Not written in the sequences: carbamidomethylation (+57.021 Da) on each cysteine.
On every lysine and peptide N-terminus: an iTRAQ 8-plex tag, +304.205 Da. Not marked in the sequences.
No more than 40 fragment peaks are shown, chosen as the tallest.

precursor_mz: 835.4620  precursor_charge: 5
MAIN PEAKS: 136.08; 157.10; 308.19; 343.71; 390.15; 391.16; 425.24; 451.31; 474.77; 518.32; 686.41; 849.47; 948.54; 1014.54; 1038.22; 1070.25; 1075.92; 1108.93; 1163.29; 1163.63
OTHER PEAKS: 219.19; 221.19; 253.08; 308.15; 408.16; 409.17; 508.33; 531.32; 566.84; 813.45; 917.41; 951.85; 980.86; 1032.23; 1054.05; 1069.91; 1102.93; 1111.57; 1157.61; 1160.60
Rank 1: VNPAYVIATSTKVDISKVDAASITDEYFSR
Estimated probability: 90%
Modified residues: only the fixed ones
Formula: C166[13C]21H302N45[15N]3O58
Calculated monoisotopic mass: 4172.2773 Da
Error: -0.9 ppm
Intensity explained: 57%
Bond coverage: 10 of 29
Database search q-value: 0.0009
Protein: 60S ribosomal protein L6 (PTTT1_LOCUS46281, A0A8J9TCI9)
Position in protein: 95-124
Measured neutral mass: 4172.274 Da
Order not shown by the fragments: V1-N2, P3-A4, T11-K12, V13-I23, T24-R30
Matched peaks:
m/z 917.41: y7
m/z 1160.60: y18^2
m/z 951.85: y20^3
m/z 980.86: y21^3
m/z 1014.54: y22^3
m/z 1038.22: y23^3
m/z 1075.92: y24^3
m/z 1108.93: y25^3
m/z 1163.29: y26^3
m/z 518.32: b2
m/z 686.41: b4
m/z 849.47: b5
m/z 948.54: b6
m/z 136.08: Y immonium
m/z 1163.63: y26^3 isotope

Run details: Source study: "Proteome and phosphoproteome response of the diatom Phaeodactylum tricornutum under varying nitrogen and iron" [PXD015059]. Species: Phaeodactylum tricornutum. The sample: material: cells. The digesting enzyme was trypsin. Note that the instrument was LTQ Orbitrap Velos.